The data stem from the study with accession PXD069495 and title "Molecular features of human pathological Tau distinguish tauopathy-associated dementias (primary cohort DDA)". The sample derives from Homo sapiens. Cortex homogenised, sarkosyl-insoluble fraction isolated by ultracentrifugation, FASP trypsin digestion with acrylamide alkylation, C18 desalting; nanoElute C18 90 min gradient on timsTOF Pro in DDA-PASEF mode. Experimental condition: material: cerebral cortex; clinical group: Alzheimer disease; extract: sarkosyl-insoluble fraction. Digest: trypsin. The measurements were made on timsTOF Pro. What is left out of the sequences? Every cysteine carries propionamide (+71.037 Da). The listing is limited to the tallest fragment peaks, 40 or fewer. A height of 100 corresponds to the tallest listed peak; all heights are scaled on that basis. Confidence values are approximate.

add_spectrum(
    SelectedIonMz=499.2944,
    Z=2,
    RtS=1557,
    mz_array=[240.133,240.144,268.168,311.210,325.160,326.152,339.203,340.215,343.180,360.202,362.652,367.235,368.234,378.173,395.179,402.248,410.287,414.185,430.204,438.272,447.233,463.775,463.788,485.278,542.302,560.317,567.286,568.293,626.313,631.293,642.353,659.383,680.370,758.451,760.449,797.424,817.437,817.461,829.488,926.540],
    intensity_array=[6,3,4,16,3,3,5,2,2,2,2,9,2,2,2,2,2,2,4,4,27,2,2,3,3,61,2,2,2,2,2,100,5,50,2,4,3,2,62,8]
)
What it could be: {"APAVVISQGR": "very strong, 99%"}
PTMs: none | Chemical formula: C43H76N14O13 | Calculated monoisotopic mass: 996.5716 Da | Precursor error: +2.6 ppm | Intensity explained: 87% | Bonds covered: 7 of 9 | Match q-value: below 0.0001 | Organism: Homo sapiens | Precursor neutral mass: 996.574 Da | Order not fixed by the main ion series: Q8-R10
What each peak is: 240.13 [b3]; 268.17 [internal PAV]; 311.21 [a4]; 339.20 [b4]; 360.20 [y3]; 367.24 [internal PAVV]; 430.20 [y4-NH3]; 438.27 [b5]; 447.23 [y4]; 463.78 [y9²⁺]; 542.30 [y5-H2O]; 560.32 [y5]; 642.35 [y6-NH3]; 659.38 [y6]; 758.45 [y7]; 829.49 [y8]; 926.54 [y9]